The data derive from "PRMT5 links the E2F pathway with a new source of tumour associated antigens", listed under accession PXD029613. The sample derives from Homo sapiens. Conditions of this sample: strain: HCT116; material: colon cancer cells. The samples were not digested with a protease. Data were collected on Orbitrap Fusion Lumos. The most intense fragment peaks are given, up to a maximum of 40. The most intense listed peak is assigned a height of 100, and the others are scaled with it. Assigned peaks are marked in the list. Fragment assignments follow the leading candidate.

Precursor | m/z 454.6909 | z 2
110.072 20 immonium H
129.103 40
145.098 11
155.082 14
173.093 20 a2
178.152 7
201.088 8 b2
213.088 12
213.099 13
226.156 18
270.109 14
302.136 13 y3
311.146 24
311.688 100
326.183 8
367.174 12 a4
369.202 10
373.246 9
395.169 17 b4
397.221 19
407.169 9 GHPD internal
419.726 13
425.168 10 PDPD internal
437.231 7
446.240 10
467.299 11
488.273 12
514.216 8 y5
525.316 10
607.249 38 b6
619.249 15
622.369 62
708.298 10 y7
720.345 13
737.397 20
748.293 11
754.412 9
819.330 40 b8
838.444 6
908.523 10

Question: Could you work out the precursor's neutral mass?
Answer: 907.367 Da, i.e. (m/z − 1.00728) × 2.

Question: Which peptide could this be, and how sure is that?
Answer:
* AEGHPDPDA 99%
Likely interfering peptide: ATDPKAIGH, 2+, precursor 455.24. Ions: 213.099 (y2); 326.183 (y3); 397.221 (y4); 525.316 (y5); 622.369 (y6); 737.397 (y7); 754.412 (b8); 838.444 (y8)